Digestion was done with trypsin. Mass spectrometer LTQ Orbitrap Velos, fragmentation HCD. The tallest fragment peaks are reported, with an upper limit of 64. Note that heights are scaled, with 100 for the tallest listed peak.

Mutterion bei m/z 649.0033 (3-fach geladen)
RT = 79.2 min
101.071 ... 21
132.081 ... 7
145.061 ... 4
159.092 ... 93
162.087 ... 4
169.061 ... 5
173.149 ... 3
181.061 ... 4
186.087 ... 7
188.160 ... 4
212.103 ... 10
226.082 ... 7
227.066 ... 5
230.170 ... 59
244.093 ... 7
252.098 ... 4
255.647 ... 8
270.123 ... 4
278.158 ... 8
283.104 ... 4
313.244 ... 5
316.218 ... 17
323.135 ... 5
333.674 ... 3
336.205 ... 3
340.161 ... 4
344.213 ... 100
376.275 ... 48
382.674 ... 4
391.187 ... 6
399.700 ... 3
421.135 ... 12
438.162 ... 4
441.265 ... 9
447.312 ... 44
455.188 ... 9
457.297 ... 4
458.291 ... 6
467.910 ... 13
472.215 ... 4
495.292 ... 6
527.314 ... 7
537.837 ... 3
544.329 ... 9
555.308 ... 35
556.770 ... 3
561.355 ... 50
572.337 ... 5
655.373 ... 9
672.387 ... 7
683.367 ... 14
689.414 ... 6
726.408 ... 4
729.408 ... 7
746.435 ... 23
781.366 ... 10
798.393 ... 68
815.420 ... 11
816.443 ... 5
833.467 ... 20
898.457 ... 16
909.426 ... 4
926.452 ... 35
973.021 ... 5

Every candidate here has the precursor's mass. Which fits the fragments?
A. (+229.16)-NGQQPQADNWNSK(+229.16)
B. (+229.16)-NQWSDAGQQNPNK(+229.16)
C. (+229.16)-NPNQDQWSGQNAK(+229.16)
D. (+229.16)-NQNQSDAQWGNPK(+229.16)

(C)
Count the b and y ions that match: 2 for A, 2 for B, 12 for C and 2 for D.

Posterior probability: 99%
Identified fragments: 376.28 is y(1)+; 447.31 is y(2)+; 561.36 is y(3)+; 689.41 is y(4)+; 746.44 is y(5)+; 833.47 is y(6)+; 344.21 is b(1)+; 441.27 is b(2)+; 555.31 is b(3)+; 683.37 is b(4)+; 798.39 is b(5)+; 926.45 is b(6)+; 544.33 is y(3)-NH3+; 672.39 is y(4)-NH3+; 729.41 is y(5)-NH3+; 816.44 is y(6)-NH3+; 781.37 is b(5)-NH3+; 909.43 is b(6)-NH3+; 316.22 is a(1)+; 527.31 is a(3)+; 655.37 is a(4)+; 898.46 is a(6)+; 145.06 is internal SG; 186.09 is internal GQ; 212.10 is internal PN; 244.09 is internal QD; 340.16 is internal PNQ; 455.19 is internal PNQD; 101.07 is Imm-Q; 159.09 is Imm-W; 230.17 is whole tag